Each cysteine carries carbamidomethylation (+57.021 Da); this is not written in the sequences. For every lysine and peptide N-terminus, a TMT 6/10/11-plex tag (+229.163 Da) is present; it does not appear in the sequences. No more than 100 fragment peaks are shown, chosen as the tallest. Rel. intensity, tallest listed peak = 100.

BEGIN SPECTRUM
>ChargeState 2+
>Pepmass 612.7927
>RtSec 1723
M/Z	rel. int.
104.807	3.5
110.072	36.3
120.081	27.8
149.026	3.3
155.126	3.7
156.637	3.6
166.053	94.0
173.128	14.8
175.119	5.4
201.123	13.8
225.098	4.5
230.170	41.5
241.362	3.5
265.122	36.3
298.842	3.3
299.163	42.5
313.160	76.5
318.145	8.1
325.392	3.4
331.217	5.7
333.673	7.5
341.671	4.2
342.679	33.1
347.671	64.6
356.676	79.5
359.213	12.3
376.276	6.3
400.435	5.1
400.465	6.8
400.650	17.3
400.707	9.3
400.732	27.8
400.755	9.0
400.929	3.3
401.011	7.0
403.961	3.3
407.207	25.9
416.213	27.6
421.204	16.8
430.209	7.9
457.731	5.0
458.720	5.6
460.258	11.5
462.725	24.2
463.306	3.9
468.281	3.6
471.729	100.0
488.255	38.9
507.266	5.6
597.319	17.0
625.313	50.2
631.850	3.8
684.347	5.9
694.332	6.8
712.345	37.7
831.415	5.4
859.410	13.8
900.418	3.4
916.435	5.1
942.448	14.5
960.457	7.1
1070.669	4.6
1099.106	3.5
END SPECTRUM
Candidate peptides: {"EEHSFTVM[+15.9949]": "99%"}
Modifications: oxidation on M8 | Calculated monoisotopic mass: 1223.5695 Da | Precursor error: +1.1 ppm | Explained intensity: 63% | Backbone bonds with an ion: 7 of 7
Ions assigned: 110.072: H immonium | 120.081: F immonium | 166.053: y1 | 201.123: y2-CH4SO | 225.098: internal HS | 230.170: cleaved tag | 265.122: y2 | 331.217: a1 | 347.671: b4-H2O^2 | 356.676: b4^2 | 359.213: b1 | 421.204: b5-H2O^2 | 430.209: b5^2 | 460.258: a2 | 471.729: b6-H2O^2 | 488.255: b2 | 597.319: a3 | 625.313: b3 | 684.347: a4 | 694.332: b4-H2O | 712.345: b4 | 831.415: a5 | 859.410: b5 | 942.448: b6-H2O | 960.457: b6

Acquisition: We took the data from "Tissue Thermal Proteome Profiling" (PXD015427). The sample is from Rattus norvegicus. Protein cleavage by trypsin. MS instrument: Q Exactive | fragmentation: HCD.